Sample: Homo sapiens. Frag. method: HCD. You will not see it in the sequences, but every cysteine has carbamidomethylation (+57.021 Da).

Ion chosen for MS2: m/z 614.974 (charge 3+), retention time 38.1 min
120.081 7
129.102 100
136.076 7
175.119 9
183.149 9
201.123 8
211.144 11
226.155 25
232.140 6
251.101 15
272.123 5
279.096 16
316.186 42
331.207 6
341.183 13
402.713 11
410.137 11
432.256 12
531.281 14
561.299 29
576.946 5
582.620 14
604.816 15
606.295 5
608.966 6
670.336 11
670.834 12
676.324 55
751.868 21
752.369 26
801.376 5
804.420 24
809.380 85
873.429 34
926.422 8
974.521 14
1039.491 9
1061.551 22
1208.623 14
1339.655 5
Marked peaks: 120.081 [imm(F)], 136.076 [imm(Y)], 175.119 [y(1)], 201.123 [internal TV], 226.155 [b(2)], 232.140 [y(2)], 251.101 [internal DY-CO], 279.096 [internal DY], 331.207 [y(3)], 341.183 [b(3)], 402.713 [y(7)^2], 410.137 [internal DYM], 432.256 [y(4)], 531.281 [y(10)^2], 561.299 [y(5)], 582.620 [y(15)^3], 604.816 [y(11)^2], 608.966 [parent-H2O^3], 670.336 [y(12)^2], 670.834 [y(12)^2 isotope], 676.324 [y(6)], 751.868 [y(13)^2], 752.369 [y(13)^2 isotope], 804.420 [y(7)], 809.380 [y(14)^2], 873.429 [y(15)^2], 974.521 [y(9)], 1039.491 [b(9)], 1061.551 [y(10)], 1208.623 [y(11)], 1339.655 [y(12)]
Proposed sequence: PKDYMFSGLKDETVGR (0.99)
Modified residues: none; Formula: C81H127N21O26S; Share of listed intensity explained: 74%; Cleavages seen: 14 of 15; Protein: Protein XRP2 (RP2, O75695); Taxon: Homo sapiens; Measured neutral mass: 1841.900 Da; Order taken from the database: G8-L9